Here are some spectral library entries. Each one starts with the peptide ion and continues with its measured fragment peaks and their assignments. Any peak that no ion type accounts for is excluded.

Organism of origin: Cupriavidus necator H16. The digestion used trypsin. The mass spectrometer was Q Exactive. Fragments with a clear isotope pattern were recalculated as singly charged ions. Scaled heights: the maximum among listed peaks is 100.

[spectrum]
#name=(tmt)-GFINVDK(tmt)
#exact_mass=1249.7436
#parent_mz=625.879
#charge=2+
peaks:
120.082: 10 "Imm-F"
230.172: 87 "intact tag"
287.193: 11 "b1"
376.278: 45 "y1"
406.268: 9 "a2"
434.262: 15 "b2"
491.305: 7 "y2"
519.352: 4 "a3"
547.347: 8 "b3"
590.374: 4 "y3"
661.389: 11 "b4"
704.417: 8 "y4"
760.458: 5 "b5"
817.501: 5 "y5"
875.484: 14 "b6"
1250.751: 100 "precursor"
Probability correct: 0.99

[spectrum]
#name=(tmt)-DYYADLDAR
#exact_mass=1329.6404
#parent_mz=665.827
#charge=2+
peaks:
136.076: 7 "Imm-Y"
158.093: 10 "y1-NH3"
175.120: 24 "y1"
229.131: 10 "y2-NH3"
230.171: 43 "intact tag"
246.157: 100 "y2"
345.198: 19 "b1"
474.268: 12 "y4"
480.267: 6 "a2"
508.262: 11 "b2"
671.325: 11 "b3"
742.362: 6 "b4"
857.389: 31 "b5"
986.458: 9 "y8"
1085.501: 20 "b7"
Probability correct: 0.99

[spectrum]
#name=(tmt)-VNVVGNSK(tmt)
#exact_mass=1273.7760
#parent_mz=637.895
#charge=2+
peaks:
230.171: 59 "intact tag"
301.245: 8 "a1"
329.240: 9 "b1"
376.277: 11 "y1"
443.284: 10 "b2"
463.310: 4 "y2"
514.357: 7 "a3"
542.351: 9 "b3"
634.374: 12 "y4"
641.421: 6 "b4"
733.442: 11 "y5"
946.551: 8 "y7"
1274.792: 100 "precursor"
Probability correct: 0.99

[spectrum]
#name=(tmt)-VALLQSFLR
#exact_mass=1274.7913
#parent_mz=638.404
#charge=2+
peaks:
101.072: 9 "Imm-Q"
112.088: 7 "Imm-R-NH3"
120.082: 32 "Imm-F"
158.093: 6 "y1-NH3"
175.120: 32 "y1"
230.172: 45 "intact tag"
271.178: 5 "y2-NH3"
301.246: 10 "a1"
329.241: 11 "b1"
400.278: 8 "b2"
513.362: 13 "b3"
626.447: 11 "b4"
754.505: 8 "b5"
763.450: 5 "y6"
841.539: 7 "b6"
947.570: 17 "y8"
1275.804: 100 "precursor"
Probability correct: 0.99